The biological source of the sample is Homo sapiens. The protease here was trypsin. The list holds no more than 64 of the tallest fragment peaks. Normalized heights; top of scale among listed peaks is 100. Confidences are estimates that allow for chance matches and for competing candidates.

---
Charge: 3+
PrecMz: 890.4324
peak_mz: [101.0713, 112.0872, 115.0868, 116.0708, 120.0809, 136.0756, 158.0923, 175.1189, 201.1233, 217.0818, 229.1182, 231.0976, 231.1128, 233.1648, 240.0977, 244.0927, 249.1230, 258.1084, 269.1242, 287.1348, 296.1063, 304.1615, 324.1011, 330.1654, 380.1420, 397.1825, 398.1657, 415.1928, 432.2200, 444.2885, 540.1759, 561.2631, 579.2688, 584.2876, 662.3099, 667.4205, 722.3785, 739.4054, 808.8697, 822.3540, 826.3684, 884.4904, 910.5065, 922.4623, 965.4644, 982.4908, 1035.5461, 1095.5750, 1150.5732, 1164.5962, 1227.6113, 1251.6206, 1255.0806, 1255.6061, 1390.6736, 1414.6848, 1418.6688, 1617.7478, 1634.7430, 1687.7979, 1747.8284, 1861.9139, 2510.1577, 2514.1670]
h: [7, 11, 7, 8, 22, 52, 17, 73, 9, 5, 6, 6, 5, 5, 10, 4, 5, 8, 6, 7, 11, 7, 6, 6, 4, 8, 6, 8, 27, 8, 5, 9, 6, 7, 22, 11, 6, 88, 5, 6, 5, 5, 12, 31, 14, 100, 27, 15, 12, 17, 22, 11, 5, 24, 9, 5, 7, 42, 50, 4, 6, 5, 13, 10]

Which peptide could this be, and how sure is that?
1) (+304.21)-RYDQDLC(+57.02)YTDILFTEQER - almost certain

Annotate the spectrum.
101.0713 [imm Q]; 112.0872 [imm R-NH3]; 120.0809 [imm F]; 136.0756 [imm Y]; 158.0923 [y1-NH3]; 175.1189 [y1]; 201.1233 [DL-CO internal]; 217.0818 [TD internal]; 229.1182 [DL internal]; 231.0976 [TE internal]; 231.1128 [FT-H2O internal]; 240.0977 [EQ-H2O internal]; 244.0927 [DQ internal]; 249.1230 [FT internal]; 258.1084 [EQ internal]; 287.1348 [y2-NH3]; 296.1063 [C(+57.02)Y-CO internal]; 304.1615 [y2]; 324.1011 [C(+57.02)Y internal]; 330.1654 [TDI internal]; 380.1420 [YTD internal]; 415.1928 [y3-NH3]; 432.2200 [y3]; 540.1759 [C(+57.02)YTD internal]; 561.2631 [y4]; 662.3099 [y5]; 722.3785 [b3-NH3]; 739.4054 [b3]; 808.8697 [b10-H2O++]; 922.4623 [y7]; 965.4644 [b5-NH3]; 982.4908 [b5]; 1035.5461 [y8]; 1095.5750 [b6]; 1150.5732 [y9]; 1227.6113 [a7]; 1251.6206 [y10]; 1255.6061 [b7]; 1390.6736 [a8]; 1414.6848 [y11]; 1418.6688 [b8]; 1634.7430 [b10]; 1687.7979 [y13]; 1747.8284 [b11]

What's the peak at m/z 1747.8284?
The ion at m/z 1747.8284 is b11, corresponding to the first 11 residues (RYDQDLCYTDI), charge 1+.

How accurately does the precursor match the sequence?
That is an error of -0.4 ppm, since the calculated m/z is 890.4327.

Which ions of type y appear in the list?
y1, y2, y3, y4, y5, y7, y8, y9, y10, y11 and y13.

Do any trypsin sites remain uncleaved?
Yes: after R1 (1 in all).